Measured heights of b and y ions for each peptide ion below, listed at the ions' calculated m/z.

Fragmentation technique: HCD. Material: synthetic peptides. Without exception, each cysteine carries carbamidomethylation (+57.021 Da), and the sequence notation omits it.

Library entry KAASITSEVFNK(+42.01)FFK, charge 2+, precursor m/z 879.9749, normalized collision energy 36
mz:147.11 int:551 [y1]
mz:200.14 int:122 [b2]
mz:271.18 int:469 [b3]
mz:294.18 int:857 [y2]
mz:358.21 int:122 [b4]
mz:441.25 int:592 [y3]
mz:471.29 int:224 [b5]
mz:611.36 int:612 [y4]
mz:659.85 int:143 [b12^2]
mz:725.40 int:714 [y5]
mz:788.41 int:265 [b8]
mz:872.47 int:735 [y6]
mz:887.48 int:204 [b9]
mz:971.53 int:224 [y7]
mz:1034.55 int:163 [b10]
mz:1148.59 int:204 [b11]
mz:1187.61 int:633 [y9]
mz:1288.66 int:1000 [y10]
mz:1488.77 int:224 [y12]

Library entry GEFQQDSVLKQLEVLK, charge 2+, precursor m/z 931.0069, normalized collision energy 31
mz:147.11 int:640 [y1]
mz:187.07 int:300 [b2]
mz:260.20 int:1000 [y2]
mz:334.14 int:440 [b3]
mz:359.27 int:440 [y3]
mz:462.20 int:310 [b4]
mz:488.31 int:350 [y4]
mz:590.26 int:120 [b5]
mz:601.39 int:420 [y5]
mz:700.41 int:140 [y12^2]
mz:705.28 int:140 [b6]
mz:729.45 int:530 [y6]
mz:751.88 int:130 [b13^2]
mz:764.44 int:300 [y13^2]
mz:801.41 int:410 [b14^2]
mz:837.97 int:980 [y14^2]
mz:857.55 int:590 [y7]
mz:891.38 int:120 [b8]
mz:970.63 int:760 [y8]
mz:1004.47 int:140 [b9]
mz:1069.70 int:290 [y9]
mz:1156.73 int:680 [y10]
mz:1260.62 int:110 [b11]
mz:1271.76 int:780 [y11]
mz:1373.71 int:100 [b12]
mz:1399.82 int:510 [y12]
mz:1502.75 int:140 [b13]
mz:1601.82 int:270 [b14]

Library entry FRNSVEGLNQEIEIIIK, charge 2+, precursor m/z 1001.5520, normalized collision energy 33
mz:147.11 int:430 [y1]
mz:260.20 int:610 [y2]
mz:304.18 int:40 [b2]
mz:373.28 int:340 [y3]
mz:418.22 int:30 [b3]
mz:486.36 int:210 [y4]
mz:505.25 int:30 [b4]
mz:509.26 int:30 [b9^2]
mz:573.29 int:240 [b10^2]
mz:604.32 int:180 [b5]
mz:615.41 int:100 [y5]
mz:637.81 int:800 [b11^2]
mz:694.35 int:330 [b12^2]
mz:728.49 int:30 [y6]
mz:733.36 int:340 [b6]
mz:758.87 int:1000 [b13^2]
mz:790.38 int:40 [b7]
mz:815.42 int:220 [b14^2]
mz:871.96 int:40 [b15^2]
mz:903.47 int:310 [b8]
mz:1017.51 int:200 [b9]
mz:1145.57 int:110 [b10]
mz:1269.74 int:30 [y11]
mz:1274.61 int:380 [b11]
mz:1387.70 int:120 [b12]
mz:1516.74 int:400 [b13]
mz:1629.82 int:180 [b14]
mz:1742.91 int:50 [b15]

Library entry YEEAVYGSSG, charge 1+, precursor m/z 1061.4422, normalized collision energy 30
mz:163.07 int:40 [y2]
mz:250.10 int:80 [y3]
mz:293.11 int:800 [b2]
mz:307.12 int:80 [y4]
mz:422.16 int:690 [b3]
mz:470.19 int:370 [y5]
mz:493.19 int:1000 [b4]
mz:569.26 int:60 [y6]
mz:592.26 int:270 [b5]
mz:755.32 int:70 [b6]
mz:769.34 int:40 [y8]